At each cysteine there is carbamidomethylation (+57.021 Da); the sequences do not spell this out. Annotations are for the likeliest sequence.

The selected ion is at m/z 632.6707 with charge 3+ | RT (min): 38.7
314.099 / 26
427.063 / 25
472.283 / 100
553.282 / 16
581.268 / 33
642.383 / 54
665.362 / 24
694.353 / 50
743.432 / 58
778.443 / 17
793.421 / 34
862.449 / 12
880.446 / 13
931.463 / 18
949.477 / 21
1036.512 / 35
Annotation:
| m/z | ion |
|---|---|
| 472.283 | y4 |
| 642.383 | y6 |
| 743.432 | y7 |
| 581.268 | b5 |
| 694.353 | b6 |
| 793.421 | b7 |
| 880.446 | b8 |
| 862.449 | b8-H2O |
| 949.477 | b9-H2O |
Best hit: SDIQHIVSSWTGIPVEK
Confidence: very likely
Modified residues: none
Precursor mass error: +6.0 ppm
Intensity explained: 70%
Source protein: Chaperone protein ClpC1, chloroplastic (CLPC1, Q9FI56)
Taxon: Arabidopsis thaliana
Peptide ends: one end was not made by the enzyme
Residues whose order the peaks leave open: S1-H5, S9-W10, G12-I13, P14-K17

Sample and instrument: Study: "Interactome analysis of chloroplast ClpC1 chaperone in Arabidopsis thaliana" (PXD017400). The sample was sourced from Arabidopsis thaliana. Recorded for this sample: material: rosette leaf, StrepTactin affinity eluate. Digestion of the proteins employed trypsin. Instrument of acquisition: Q Exactive.